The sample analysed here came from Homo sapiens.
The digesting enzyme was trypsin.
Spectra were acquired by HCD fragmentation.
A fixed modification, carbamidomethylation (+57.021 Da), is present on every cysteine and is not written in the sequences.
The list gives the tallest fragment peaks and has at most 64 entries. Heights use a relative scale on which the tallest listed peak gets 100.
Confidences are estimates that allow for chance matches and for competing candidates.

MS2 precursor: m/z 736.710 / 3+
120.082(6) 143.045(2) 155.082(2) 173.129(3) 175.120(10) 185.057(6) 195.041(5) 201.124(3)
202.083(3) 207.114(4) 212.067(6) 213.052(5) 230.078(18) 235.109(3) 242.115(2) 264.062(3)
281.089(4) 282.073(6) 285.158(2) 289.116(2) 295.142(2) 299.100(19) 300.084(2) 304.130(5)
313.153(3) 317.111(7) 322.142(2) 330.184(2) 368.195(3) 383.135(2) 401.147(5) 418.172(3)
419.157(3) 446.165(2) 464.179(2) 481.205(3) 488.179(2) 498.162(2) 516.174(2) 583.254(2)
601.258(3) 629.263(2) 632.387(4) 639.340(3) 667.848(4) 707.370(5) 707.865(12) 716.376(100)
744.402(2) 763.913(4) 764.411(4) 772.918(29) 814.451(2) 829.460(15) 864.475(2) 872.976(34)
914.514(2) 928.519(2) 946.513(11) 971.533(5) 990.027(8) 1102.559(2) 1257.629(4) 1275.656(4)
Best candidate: N(deam)NSFSLLPGSAMGGLETSLRR (confidence 0.65) or NN(deam)SFSLLPGSAMGGLETSLRR (confidence 0.35)
Too few site-determining ions to place the modification firmly.
From protein: Transforming growth factor beta activator LRRC32 (LRRC32, Q14392)
Location: 545-565
Precursor neutral mass: 2207.108 Da
Matched peaks for the first candidate:
175.120: y1
632.387: y5
639.340: y12++
667.848: y13++
716.376: y14++
772.918: y15++
829.460: y16++
872.976: y17++
946.513: y18++
990.027: y19++
230.078: b2
317.111: b3
464.179: b4
744.402: y6-NH3
914.514: y8-NH3
971.533: y9-NH3
707.370: y14-H2O++
707.865: y14-NH3++
763.913: y15-H2O++
764.411: y15-NH3++
212.067: b2-H2O
213.052: b2-NH3
299.100: b3-H2O
300.084: b3-NH3
446.165: b4-H2O
202.083: a2
289.116: a3
155.082: internal PG
173.129: internal SL-CO
201.124: internal SL
207.114: internal SF-CO
235.109: internal SF
242.115: internal PGS
304.130: internal SFS-H2O
313.153: internal PGSA
322.142: internal SFS
120.082: imm F